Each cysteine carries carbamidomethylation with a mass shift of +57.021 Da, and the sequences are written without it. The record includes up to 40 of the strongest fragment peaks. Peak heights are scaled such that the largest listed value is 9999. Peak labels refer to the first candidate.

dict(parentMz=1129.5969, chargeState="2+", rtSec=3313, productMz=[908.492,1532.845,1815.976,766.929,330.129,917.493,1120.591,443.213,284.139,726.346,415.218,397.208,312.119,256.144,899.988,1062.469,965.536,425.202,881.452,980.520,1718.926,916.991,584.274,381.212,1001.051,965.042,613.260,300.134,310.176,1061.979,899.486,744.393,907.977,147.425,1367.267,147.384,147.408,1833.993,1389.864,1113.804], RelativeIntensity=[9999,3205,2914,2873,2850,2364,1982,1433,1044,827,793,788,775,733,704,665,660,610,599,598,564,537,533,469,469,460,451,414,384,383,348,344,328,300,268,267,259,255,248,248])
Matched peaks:
y2 +YK 310.176
y3 +A 381.212
y6 +SYI 744.393
y7 +H 881.452
y8 +V 980.520
y14 1532.845
y14(2+) 766.929
y15 +W 1718.926
y16 +P 1815.976
y16(2+) 908.492
y17(2+) +I 965.042
b3 +EEA 330.129
b4 +I 443.213
b6 +PW 726.346
y16-H2O(2+) 899.486
y16-NH3(2+) 899.988
b3-H2O 312.119
b4-H2O 425.202
a4 415.218
prec-H2O(2+) 1120.591
internal PW-CO 256.144
internal PW 284.139
y17(2+)+i 965.536
Candidate: EEAIPWPGTLAIVHSYIAYK (90%)
Mods: none | Theoretical neutral mass: 2257.1783 Da | Error: +0.4 ppm | Explained intensity: 80% | Cleavages seen: 9 of 19 | Residues whose order the peaks leave open: E1-A3, P7-I12, S15-I17, Y19-K20

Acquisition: The sample: run type: standard. The experiment used HCD for fragmentation. Sample: chemically synthesised peptides.